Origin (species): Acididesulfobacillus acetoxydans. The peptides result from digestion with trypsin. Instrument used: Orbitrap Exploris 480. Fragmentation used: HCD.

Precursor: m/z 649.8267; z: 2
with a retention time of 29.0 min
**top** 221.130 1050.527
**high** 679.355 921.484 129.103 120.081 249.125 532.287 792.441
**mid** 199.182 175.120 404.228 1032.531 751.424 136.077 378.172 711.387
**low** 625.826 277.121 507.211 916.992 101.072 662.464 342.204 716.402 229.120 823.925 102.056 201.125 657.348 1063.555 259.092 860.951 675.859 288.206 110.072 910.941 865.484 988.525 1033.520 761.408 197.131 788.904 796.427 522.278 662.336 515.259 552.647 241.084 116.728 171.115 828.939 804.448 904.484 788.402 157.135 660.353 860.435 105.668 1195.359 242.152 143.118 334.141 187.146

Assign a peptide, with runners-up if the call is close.
- TFEELFQQTR (confidence 99%)

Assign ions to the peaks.
221.13 = a2; 1050.53 = y8; 679.36 = y5; 921.48 = y7; 120.08 = imm(F); 249.13 = b2; 532.29 = y4; 792.44 = y6; 175.12 = y1; 404.23 = y3; 378.17 = b3; 277.12 = internal-FE; 507.21 = b4; 101.07 = imm(Q); 102.06 = imm(E); 259.09 = internal-EE; 515.26 = y4-NH3; 241.08 = internal-EE-H2O